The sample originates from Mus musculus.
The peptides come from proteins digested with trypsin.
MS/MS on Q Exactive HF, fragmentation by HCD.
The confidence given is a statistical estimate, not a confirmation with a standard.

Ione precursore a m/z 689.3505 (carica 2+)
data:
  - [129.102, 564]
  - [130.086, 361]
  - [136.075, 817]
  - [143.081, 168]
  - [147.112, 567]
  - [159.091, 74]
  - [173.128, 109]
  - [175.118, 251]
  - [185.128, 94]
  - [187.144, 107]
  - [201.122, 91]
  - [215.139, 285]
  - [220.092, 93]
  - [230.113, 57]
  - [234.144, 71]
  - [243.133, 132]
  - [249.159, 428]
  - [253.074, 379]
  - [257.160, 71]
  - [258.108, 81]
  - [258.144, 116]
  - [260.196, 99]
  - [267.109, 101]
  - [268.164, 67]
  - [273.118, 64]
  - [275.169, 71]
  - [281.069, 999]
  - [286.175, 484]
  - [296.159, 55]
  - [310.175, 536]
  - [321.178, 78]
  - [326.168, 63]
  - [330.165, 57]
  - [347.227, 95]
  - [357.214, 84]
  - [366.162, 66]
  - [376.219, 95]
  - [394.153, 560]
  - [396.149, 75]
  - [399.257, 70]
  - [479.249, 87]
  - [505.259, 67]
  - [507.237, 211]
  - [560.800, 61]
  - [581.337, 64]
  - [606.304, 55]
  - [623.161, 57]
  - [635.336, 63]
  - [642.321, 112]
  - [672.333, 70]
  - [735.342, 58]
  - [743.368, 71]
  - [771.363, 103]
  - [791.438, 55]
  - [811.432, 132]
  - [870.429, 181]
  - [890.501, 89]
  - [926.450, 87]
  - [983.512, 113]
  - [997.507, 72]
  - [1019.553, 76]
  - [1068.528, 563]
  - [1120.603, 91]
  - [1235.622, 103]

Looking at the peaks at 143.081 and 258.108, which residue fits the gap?
They sit 115.027 apart, and that matches aspartate (D) (residue mass 115.027).

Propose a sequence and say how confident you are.
AADTEVRPLDYK
Posterior probability: 0.99

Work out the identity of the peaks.
147.112 y1 | 310.175 y2 | 635.336 y5 | 791.438 y6 | 890.501 y7 | 1019.553 y8 | 1120.603 y9 | 560.800 y9++ | 1235.622 y10 | 143.081 b2 | 258.108 b3 | 743.368 b7 | 1068.528 b10 | 129.102 y1-H2O | 130.086 y1-NH3 | 230.113 a3 | 326.168 int PLD | 330.165 int TEV | 136.075 imm(Y)

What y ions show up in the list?
y1, y2, y5, y6, y7, y8, y9 and y10.

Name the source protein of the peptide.
Zinc finger ZZ-type and EF-hand domain-containing protein 1 (Zzef1, Q5SSH7), residues 2001 to 2012.

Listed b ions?
b2, b3, b7 and b10.

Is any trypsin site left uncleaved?
Missed sites: 0.